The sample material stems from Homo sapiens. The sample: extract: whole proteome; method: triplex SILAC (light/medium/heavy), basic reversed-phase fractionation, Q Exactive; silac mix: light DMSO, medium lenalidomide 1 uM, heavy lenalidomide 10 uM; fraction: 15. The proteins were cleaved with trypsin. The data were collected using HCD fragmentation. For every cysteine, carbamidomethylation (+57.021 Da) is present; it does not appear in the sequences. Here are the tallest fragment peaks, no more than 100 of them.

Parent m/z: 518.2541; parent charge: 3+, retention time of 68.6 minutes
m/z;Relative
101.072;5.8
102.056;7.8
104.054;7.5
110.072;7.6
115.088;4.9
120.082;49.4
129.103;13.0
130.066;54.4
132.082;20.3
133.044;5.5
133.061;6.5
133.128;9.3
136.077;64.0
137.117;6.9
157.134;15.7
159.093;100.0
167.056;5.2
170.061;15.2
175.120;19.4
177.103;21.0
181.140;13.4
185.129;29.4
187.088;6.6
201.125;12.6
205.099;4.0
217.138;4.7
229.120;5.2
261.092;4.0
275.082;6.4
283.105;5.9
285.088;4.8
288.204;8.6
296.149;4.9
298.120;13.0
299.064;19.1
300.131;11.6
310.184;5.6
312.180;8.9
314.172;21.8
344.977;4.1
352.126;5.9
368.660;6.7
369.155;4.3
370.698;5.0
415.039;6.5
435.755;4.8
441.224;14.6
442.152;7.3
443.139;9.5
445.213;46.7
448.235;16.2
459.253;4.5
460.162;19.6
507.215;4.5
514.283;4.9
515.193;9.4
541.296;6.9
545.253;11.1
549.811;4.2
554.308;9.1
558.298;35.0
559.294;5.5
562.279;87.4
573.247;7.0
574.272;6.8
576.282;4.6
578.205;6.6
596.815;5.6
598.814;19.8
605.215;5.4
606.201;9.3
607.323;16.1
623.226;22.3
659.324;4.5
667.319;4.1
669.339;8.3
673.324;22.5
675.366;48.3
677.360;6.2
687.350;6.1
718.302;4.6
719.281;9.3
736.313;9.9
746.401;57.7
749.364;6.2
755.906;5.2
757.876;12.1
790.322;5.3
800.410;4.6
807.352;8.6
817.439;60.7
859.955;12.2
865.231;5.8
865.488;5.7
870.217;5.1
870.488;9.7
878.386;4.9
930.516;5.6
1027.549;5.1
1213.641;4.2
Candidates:
1. QGNCYLAALNCLR - almost certain, 99%
PTMs: only the fixed ones
Precursor mass error: +7.6 ppm
Matched intensity: 37%
Measured neutral mass: 1551.740 Da
Order not fixed by the main ion series: Q1-N3
Peaks accounted for:
- 101.072: a(1)
- 133.044: immonium C(cam)
- 136.077: immonium Y
- 175.120: y(1)
- 283.105: b(3)-NH3
- 288.204: y(2)
- 300.131: b(3)
- 442.152: b(4)-H2O
- 443.139: b(4)-NH3
- 448.235: y(3)
- 460.162: b(4)
- 545.253: y(4)-NH3
- 562.279: y(4)
- 605.215: b(5)-H2O
- 606.201: b(5)-NH3
- 623.226: b(5)
- 675.366: y(5)
- 718.302: b(6)-H2O
- 719.281: b(6)-NH3
- 736.313: b(6)
- 746.401: y(6)
- 790.322: b(7)-NH3
- 800.410: y(7)-NH3
- 807.352: b(7)
- 817.439: y(7)
- 878.386: b(8)
- 930.516: y(8)